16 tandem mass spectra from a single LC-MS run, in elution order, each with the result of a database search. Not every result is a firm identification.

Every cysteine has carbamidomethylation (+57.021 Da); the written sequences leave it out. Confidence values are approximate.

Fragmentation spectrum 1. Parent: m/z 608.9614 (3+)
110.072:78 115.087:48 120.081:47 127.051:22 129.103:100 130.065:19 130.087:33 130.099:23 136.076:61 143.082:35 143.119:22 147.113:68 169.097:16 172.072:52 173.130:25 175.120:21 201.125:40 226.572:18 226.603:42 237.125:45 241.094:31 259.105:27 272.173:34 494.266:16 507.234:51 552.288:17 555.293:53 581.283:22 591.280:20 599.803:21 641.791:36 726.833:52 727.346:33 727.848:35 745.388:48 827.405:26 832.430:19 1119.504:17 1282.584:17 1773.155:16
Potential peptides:
#1 GNSIGIYYEEHEREK picked at isotope +1: 99%
Precursor neutral mass: 1823.862 Da (M+1 peak)
Assigned peaks:
| m/z | ion |
|---|---|
| 147.113 | y1 +K |
| 827.405 | y6 |
| 1119.504 | y8 +YE |
| 1282.584 | y9 +Y |
| 641.791 | y9^2 |
| 726.833 | y11^2 +GI |
| 172.072 | b2 +GN |
| 259.105 | b3 +S |
| 129.103 | y1-H2O |
| 130.087 | y1-NH3 |
| 241.094 | b3-H2O |
| 110.072 | imm(H) |
| 136.076 | imm(Y) |

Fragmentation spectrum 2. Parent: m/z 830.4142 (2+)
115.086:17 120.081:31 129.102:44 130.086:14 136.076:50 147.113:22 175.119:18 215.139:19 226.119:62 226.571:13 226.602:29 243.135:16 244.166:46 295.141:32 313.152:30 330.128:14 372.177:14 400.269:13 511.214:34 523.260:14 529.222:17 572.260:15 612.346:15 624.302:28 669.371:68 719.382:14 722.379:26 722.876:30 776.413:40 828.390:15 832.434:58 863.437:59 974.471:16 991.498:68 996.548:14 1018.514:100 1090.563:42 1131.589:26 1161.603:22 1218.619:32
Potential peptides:
#1 [Formyl]-STPQSIWYGPDRPK: 85%
#2 none of these: 15%
Mass error: +5.2 ppm
Precursor neutral mass: 1658.814 Da
Assigned peaks:
| m/z | ion |
|---|---|
| 147.113 | y1 +K |
| 244.166 | y2 +P |
| 400.269 | y3 +R |
| 612.346 | y5 +PD |
| 669.371 | y6 +G |
| 832.434 | y7 +Y |
| 1018.514 | y8 +W |
| 1131.589 | y9 +I |
| 1218.619 | y10 +S |
| 722.379 | y12^2 +PQ |
| 529.222 | b5 |
| 828.390 | b7 +IW |
| 129.102 | y1-H2O |
| 130.086 | y1-NH3 |
| 511.214 | b5-H2O |
| 624.302 | b6-H2O |
| 226.119 | internal PQ |
| 295.141 | internal PQS-H2O |
| 313.152 | internal PQS |
| 136.076 | imm(Y) |
| 722.876 | y12^2 iso1 |

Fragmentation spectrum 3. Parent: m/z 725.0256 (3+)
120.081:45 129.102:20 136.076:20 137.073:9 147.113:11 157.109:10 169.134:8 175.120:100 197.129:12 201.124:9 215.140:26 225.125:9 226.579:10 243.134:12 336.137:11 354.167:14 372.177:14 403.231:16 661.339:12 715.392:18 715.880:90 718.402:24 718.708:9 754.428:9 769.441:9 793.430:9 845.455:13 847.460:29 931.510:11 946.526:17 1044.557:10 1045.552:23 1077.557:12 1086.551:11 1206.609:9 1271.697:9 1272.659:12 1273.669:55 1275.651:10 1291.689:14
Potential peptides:
#1 MGFM[Oxidation]PYSAPAEEGAISTLKR picked at isotope +1: 55%
#2 none of these: 45%
Precursor neutral mass: 2172.055 Da (M+1 peak)
Assigned peaks:
| m/z | ion |
|---|---|
| 175.120 | y1 +R |
| 1271.697 | y12 |
| 715.392 | y14^2 +SA |
| 845.455 | y16^2 +PY |
| 336.137 | b3 +MGF |
| 157.109 | y1-H2O |
| 120.081 | imm(F) |
| 136.076 | imm(Y) |

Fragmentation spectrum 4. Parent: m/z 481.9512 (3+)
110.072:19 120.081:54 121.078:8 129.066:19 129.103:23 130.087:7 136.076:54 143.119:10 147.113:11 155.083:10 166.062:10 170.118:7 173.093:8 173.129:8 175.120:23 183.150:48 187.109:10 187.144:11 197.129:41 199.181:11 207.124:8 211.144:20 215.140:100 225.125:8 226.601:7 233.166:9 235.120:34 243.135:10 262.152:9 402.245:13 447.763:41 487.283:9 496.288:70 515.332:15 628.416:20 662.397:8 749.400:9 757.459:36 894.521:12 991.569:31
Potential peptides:
#1 EIPLPHELILNR: 75%
#2 none of these: 25%
Precursor neutral mass: 1442.832 Da
Assigned peaks:
| m/z | ion |
|---|---|
| 175.120 | y1 +R |
| 402.245 | y3 +LN |
| 515.332 | y4 +I |
| 628.416 | y5 +L |
| 757.459 | y6 +E |
| 894.521 | y7 +H |
| 447.763 | y7^2 |
| 991.569 | y8 +P |
| 496.288 | y8^2 |
| 243.135 | b2 +EI |
| 487.283 | y8-H2O^2 |
| 225.125 | b2-H2O |
| 215.140 | a2 |
| 183.150 | internal IP-CO |
| 207.124 | internal PH-CO |
| 211.144 | internal IP |
| 235.120 | internal PH |
| 110.072 | imm(H) |

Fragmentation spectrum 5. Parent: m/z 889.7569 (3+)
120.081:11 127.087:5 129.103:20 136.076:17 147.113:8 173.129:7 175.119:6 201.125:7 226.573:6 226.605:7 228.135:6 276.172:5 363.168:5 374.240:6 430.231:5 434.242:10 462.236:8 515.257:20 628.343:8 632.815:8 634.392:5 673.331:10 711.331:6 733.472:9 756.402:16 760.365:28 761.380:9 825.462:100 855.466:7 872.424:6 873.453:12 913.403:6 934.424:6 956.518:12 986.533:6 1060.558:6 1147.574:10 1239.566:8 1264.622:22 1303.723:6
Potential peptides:
#1 VNTSSELDQDSEDGENNVVFIVQK picked at isotope +1: 45%
#2 VN[Deamidated]TSSELDQDSEDGENNVVFIVQK: 5%
#3 none of these: 50%
Deamidation and a 13C precursor both add about 1 Da.
Precursor neutral mass: 2666.249 Da (M+1 peak)
Assigned peaks under the best match:
| m/z | ion |
|---|---|
| 147.113 | y1 +K |
| 374.240 | y3 +VQ |
| 634.392 | y5 +FI |
| 733.472 | y6 +V |
| 129.103 | y1-H2O |
| 120.081 | imm(F) |

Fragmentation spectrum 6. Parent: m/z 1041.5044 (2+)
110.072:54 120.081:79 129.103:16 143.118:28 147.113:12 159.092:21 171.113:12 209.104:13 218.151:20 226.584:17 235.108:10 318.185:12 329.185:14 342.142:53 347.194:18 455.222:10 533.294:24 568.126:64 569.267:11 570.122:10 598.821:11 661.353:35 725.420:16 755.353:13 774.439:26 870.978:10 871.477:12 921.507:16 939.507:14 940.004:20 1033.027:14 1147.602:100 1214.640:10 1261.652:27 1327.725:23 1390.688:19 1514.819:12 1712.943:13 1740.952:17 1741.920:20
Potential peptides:
#1 GIFSGTEENPEFIQSVEAK: 99%
Mass error: -0.5 ppm
Precursor neutral mass: 2080.994 Da
Assigned peaks:
| m/z | ion |
|---|---|
| 147.113 | y1 +K |
| 218.151 | y2 +A |
| 347.194 | y3 +E |
| 533.294 | y5 +SV |
| 661.353 | y6 +Q |
| 774.439 | y7 +I |
| 921.507 | y8 +F |
| 1147.602 | y10 +PE |
| 1261.652 | y11 +N |
| 1390.688 | y12 +E |
| 171.113 | b2 +GI |
| 318.185 | b3 +F |
| 129.103 | y1-H2O |
| 329.185 | y3-H2O |
| 143.118 | a2 |
| 235.108 | internal FS |
| 120.081 | imm(F) |

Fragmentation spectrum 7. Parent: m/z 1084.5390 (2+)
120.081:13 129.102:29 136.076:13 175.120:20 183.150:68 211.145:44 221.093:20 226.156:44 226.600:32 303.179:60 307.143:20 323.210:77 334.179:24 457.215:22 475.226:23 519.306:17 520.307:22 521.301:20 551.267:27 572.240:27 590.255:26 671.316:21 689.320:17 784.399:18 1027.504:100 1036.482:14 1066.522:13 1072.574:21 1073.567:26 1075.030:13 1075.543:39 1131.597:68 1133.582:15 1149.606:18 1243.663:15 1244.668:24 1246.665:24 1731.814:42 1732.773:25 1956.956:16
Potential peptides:
#1 LPPKPLEFWAYEGSPFCK picked at isotope +2: 35%
#2 none of these: 65%
Precursor neutral mass: 2167.063 Da (M+2 peak)
Assigned peaks:
| m/z | ion |
|---|---|
| 307.143 | y2 +CK |
| 551.267 | y4 +PF |
| 211.145 | b2 +LP |
| 129.102 | y1-H2O |
| 183.150 | a2 |
| 1075.030 | prec-NH3^2 |
| 120.081 | imm(F) |
| 136.076 | imm(Y) |

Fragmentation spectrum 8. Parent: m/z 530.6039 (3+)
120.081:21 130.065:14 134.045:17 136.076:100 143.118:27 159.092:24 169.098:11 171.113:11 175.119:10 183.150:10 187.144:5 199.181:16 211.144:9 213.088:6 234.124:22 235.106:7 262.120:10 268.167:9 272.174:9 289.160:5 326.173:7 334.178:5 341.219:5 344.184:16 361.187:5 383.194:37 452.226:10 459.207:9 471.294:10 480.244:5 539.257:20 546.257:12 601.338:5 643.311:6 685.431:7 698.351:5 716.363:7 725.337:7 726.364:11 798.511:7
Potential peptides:
#1 LINFVYNWSYNR picked at isotope +1: 90%
Precursor neutral mass: 1588.790 Da (M+1 peak)
Assigned peaks:
| m/z | ion |
|---|---|
| 175.119 | y1 +R |
| 289.160 | y2 +N |
| 452.226 | y3 +Y |
| 539.257 | y4 +S |
| 725.337 | y5 +W |
| 341.219 | b3 +LIN |
| 199.181 | a2 |
| 234.124 | internal NF-CO |
| 262.120 | internal NF |
| 361.187 | internal NFV |
| 120.081 | imm(F) |
| 136.076 | imm(Y) |
| 159.092 | imm(W) |

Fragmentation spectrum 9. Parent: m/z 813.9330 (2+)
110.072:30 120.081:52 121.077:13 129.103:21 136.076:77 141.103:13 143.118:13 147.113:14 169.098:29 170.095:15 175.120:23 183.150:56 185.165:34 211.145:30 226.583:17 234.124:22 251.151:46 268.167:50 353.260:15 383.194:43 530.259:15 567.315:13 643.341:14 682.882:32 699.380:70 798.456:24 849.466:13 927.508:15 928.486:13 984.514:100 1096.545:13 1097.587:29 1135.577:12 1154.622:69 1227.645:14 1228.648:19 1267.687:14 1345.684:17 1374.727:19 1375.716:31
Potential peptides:
#1 FDPLGLGEVPANLER: 99%
Mass error: +6.2 ppm
Precursor neutral mass: 1625.851 Da
Assigned peaks:
| m/z | ion |
|---|---|
| 175.120 | y1 +R |
| 699.380 | y6 |
| 798.456 | y7 +V |
| 927.508 | y8 +E |
| 984.514 | y9 +G |
| 1097.587 | y10 +L |
| 1154.622 | y11 +G |
| 1267.687 | y12 +L |
| 682.882 | y13^2 +P |
| 530.259 | b5 |
| 643.341 | b6 +L |
| 928.486 | b9 +GEV |
| 141.103 | internal PA-CO |
| 169.098 | internal PA |
| 183.150 | internal PL-CO |
| 211.145 | internal PL |
| 268.167 | internal PLG |
| 383.194 | internal DPLG |
| 567.315 | internal PLGLGE |
| 120.081 | imm(F) |

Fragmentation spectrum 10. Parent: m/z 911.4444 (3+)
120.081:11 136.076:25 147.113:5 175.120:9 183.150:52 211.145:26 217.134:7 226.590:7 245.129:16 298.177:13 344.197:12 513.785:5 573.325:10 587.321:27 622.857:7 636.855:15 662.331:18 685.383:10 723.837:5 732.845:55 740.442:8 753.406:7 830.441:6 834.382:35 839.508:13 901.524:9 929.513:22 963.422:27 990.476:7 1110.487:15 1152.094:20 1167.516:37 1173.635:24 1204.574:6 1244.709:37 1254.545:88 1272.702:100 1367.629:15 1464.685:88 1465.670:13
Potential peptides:
#1 LNVEWDSAAAIEEVDVDDEQGVVTK picked at isotope +1: 35%
#2 none of these: 65%
Precursor neutral mass: 2731.311 Da (M+1 peak)
Assigned peaks:
| m/z | ion |
|---|---|
| 147.113 | y1 +K |
| 990.476 | y9 |
| 1204.574 | y11 +DV |

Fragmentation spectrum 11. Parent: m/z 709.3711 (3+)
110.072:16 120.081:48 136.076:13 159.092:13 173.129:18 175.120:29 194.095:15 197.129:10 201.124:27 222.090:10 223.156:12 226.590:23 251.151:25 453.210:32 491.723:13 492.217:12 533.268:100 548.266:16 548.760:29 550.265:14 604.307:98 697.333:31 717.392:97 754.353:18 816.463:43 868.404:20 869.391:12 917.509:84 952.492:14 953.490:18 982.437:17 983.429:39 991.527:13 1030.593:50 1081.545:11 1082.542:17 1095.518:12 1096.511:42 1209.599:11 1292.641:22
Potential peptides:
#1 HLSDPFGN[Deamidated]NLLTVIAGTAER: 50%
#2 HLSDPFGNN[Deamidated]LLTVIAGTAER: 45%
The doubt is over which residue is modified.
Precursor neutral mass: 2125.091 Da
Assigned peaks under the best match:
| m/z | ion |
|---|---|
| 175.120 | y1 +R |
| 533.268 | y5 |
| 604.307 | y6 +A |
| 717.392 | y7 +I |
| 816.463 | y8 +V |
| 917.509 | y9 +T |
| 1030.593 | y10 +L |
| 251.151 | b2 +HL |
| 453.210 | b4 +SD |
| 550.265 | b5 +P |
| 697.333 | b6 +F |
| 754.353 | b7 +G |
| 869.391 | b8 +N[Deamidated] |
| 983.429 | b9 +N |
| 492.217 | b9^2 |
| 1096.511 | b10 +L |
| 548.760 | b10^2 |
| 1209.599 | b11 +L |
| 1292.641 | b12-H2O |
| 223.156 | a2 |
| 173.129 | internal LS-CO |
| 201.124 | internal LS |
| 110.072 | imm(H) |
| 120.081 | imm(F) |

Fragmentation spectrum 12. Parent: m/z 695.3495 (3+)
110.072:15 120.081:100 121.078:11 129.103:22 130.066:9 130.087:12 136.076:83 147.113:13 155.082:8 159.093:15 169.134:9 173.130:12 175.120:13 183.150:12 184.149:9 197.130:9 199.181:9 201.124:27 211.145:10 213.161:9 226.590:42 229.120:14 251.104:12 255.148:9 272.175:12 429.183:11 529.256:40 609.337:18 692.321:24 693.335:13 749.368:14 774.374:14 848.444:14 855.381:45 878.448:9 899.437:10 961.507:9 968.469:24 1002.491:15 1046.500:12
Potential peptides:
#1 EM[Oxidation]VAVLDLDILYYPCPR picked at isotope +1: 99%
Precursor neutral mass: 2083.027 Da (M+1 peak)
Assigned peaks:
| m/z | ion |
|---|---|
| 175.120 | y1 +R |
| 272.175 | y2 +P |
| 529.256 | y4 +PC |
| 692.321 | y5 +Y |
| 855.381 | y6 +Y |
| 968.469 | y7 +L |
| 774.374 | b7 |
| 1002.491 | b9 +LD |
| 255.148 | y2-NH3 |
| 429.183 | b4-H2O |
| 136.076 | imm(Y) |

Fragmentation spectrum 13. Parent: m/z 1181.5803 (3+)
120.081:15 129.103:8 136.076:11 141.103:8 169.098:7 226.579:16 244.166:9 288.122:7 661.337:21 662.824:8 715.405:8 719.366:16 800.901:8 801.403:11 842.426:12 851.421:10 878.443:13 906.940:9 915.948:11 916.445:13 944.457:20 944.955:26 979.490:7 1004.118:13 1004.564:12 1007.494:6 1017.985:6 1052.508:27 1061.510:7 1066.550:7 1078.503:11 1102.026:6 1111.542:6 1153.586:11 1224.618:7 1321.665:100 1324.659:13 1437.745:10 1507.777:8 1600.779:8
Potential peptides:
#1 LSMESLIHHFELYTEGFSVPASSTYTAVEAPK picked at isotope +1: 90%
Precursor neutral mass: 3541.719 Da (M+1 peak)
Assigned peaks:
| m/z | ion |
|---|---|
| 244.166 | y2 +PK |
| 715.405 | y7 |
| 1066.550 | y10 +STY |
| 1153.586 | y11 +S |
| 1224.618 | y12 +A |
| 1321.665 | y13 +P |
| 661.337 | y13^2 |
| 1507.777 | y15 +SV |
| 1324.659 | b11 |
| 662.824 | b11^2 |
| 1437.745 | b12 +L |
| 719.366 | b12^2 |
| 1600.779 | b13 +Y |
| 800.901 | b13^2 |
| 851.421 | b14^2 +T |
| 915.948 | b15^2 +E |
| 944.457 | b16^2 +G |
| 1017.985 | b17^2 +F |
| 1061.510 | b18^2 +S |
| 129.103 | y1-H2O |
| 842.426 | b14-H2O^2 |
| 906.940 | b15-H2O^2 |
| 1052.508 | b18-H2O^2 |
| 1102.026 | b19-H2O^2 |
| 141.103 | internal PA-CO |
| 169.098 | internal PA |
| 288.122 | internal TEG |
| 120.081 | imm(F) |
| 136.076 | imm(Y) |
| 801.403 | b13^2 iso1 |
| 916.445 | b15^2 iso1 |
| 944.955 | b16^2 iso1 |

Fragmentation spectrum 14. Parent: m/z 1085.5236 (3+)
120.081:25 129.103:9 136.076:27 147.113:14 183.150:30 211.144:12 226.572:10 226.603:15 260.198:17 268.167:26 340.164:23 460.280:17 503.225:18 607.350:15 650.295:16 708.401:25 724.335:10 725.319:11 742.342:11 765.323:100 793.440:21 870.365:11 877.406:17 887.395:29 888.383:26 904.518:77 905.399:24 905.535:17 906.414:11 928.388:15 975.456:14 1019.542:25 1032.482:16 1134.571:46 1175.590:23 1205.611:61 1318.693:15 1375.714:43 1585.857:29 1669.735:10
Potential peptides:
#1 GVGEGNDLYPGGQYFDPLGLADDPVTFAELK: 90%
Mass error: +1.1 ppm
Precursor neutral mass: 3253.549 Da
Assigned peaks:
| m/z | ion |
|---|---|
| 147.113 | y1 +K |
| 260.198 | y2 +L |
| 460.280 | y4 +AE |
| 607.350 | y5 +F |
| 708.401 | y6 +T |
| 904.518 | y8 +PV |
| 1019.542 | y9 +D |
| 1134.571 | y10 +D |
| 1205.611 | y11 +A |
| 1318.693 | y12 +L |
| 1375.714 | y13 +G |
| 1585.857 | y15 +PL |
| 793.440 | y15^2 |
| 1175.590 | y22^2 |
| 742.342 | b8 |
| 905.399 | b9 +Y |
| 1669.735 | b16 |
| 724.335 | b8-H2O |
| 725.319 | b8-NH3 |
| 887.395 | b9-H2O |
| 888.383 | b9-NH3 |
| 129.103 | a2 |
| 877.406 | a9 |
| 183.150 | internal PL-CO |
| 211.144 | internal PL |
| 268.167 | internal PLG |
| 340.164 | internal PGGQ |
| 503.225 | internal PGGQY |
| 650.295 | internal PGGQYF |
| 120.081 | imm(F) |
| 136.076 | imm(Y) |

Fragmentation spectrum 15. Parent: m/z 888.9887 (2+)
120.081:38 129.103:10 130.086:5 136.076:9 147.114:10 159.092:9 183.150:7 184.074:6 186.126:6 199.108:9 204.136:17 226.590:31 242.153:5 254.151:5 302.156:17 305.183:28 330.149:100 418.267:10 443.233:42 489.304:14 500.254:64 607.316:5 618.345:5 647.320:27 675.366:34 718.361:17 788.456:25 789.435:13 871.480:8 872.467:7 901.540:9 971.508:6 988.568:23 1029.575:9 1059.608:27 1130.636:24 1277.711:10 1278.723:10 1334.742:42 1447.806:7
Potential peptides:
#1 [Formyl]-VAMIGFAASLLGEALTGK: 90%
Mass error: +7.7 ppm
Precursor neutral mass: 1775.963 Da
Assigned peaks:
| m/z | ion |
|---|---|
| 147.114 | y1 +K |
| 204.136 | y2 +G |
| 305.183 | y3 +T |
| 418.267 | y4 +L |
| 489.304 | y5 +A |
| 618.345 | y6 +E |
| 675.366 | y7 +G |
| 788.456 | y8 +L |
| 901.540 | y9 +L |
| 988.568 | y10 +S |
| 1059.608 | y11 +A |
| 1130.636 | y12 +A |
| 1277.711 | y13 +F |
| 1334.742 | y14 +G |
| 1447.806 | y15 +I |
| 199.108 | b2 +[Formyl]-VA |
| 330.149 | b3 +M |
| 443.233 | b4 +I |
| 500.254 | b5 +G |
| 647.320 | b6 +F |
| 718.361 | b7 +A |
| 129.103 | y1-H2O |
| 130.086 | y1-NH3 |
| 186.126 | y2-H2O |
| 971.508 | b10-H2O |
| 302.156 | a3 |
| 120.081 | imm(F) |
| 1278.723 | y13 iso1 |

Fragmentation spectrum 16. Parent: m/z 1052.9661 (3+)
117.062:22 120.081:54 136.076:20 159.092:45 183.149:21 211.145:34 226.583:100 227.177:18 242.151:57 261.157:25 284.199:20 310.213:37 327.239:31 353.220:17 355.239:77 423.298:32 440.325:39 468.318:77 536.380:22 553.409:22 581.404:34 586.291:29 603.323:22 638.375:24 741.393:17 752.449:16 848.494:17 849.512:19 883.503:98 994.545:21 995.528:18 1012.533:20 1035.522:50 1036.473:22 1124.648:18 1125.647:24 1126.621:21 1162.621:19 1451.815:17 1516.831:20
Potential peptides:
#1 GLALLLPIVPAIAWVLYNILQPAINQVNK picked at isotope +2: 30%
#2 GLALLLPIVPAIAWVLYN[Deamidated]ILQPAINQVNK picked at isotope +1: 20%
#3 GLALLLPIVPAIAWVLYNILQ[Deamidated]PAINQVNK picked at isotope +1: 15%
#4 GLALLLPIVPAIAWVLYNILQPAIN[Deamidated]QVNK picked at isotope +1: 15%
#5 none of these: 20%
Deamidation and a 13C precursor both add about 1 Da.
Precursor neutral mass: 3155.876 Da (M+2 peak)
Assigned peaks under the best match:
| m/z | ion |
|---|---|
| 261.157 | y2 +NK |
| 883.503 | y8 |
| 1124.648 | y10 +LQ |
| 242.151 | b3 +GLA |
| 355.239 | b4 +L |
| 468.318 | b5 +L |
| 581.404 | b6 +L |
| 327.239 | a4 |
| 440.325 | a5 |
| 553.409 | a6 |
| 310.213 | internal PIV |
| 353.220 | internal PAIA |
| 423.298 | internal LPIV |
| 136.076 | imm(Y) |
| 159.092 | imm(W) |
| 1125.647 | y10 iso1 |

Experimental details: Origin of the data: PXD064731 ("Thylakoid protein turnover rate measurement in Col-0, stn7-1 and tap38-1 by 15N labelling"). The sample comes from Arabidopsis thaliana. Conditions of this sample: strain: Col-0; genotype: wild type; treatment: 15N metabolic labelling. The proteins were cleaved with trypsin. MS/MS on Orbitrap Exploris 240, fragmentation by HCD.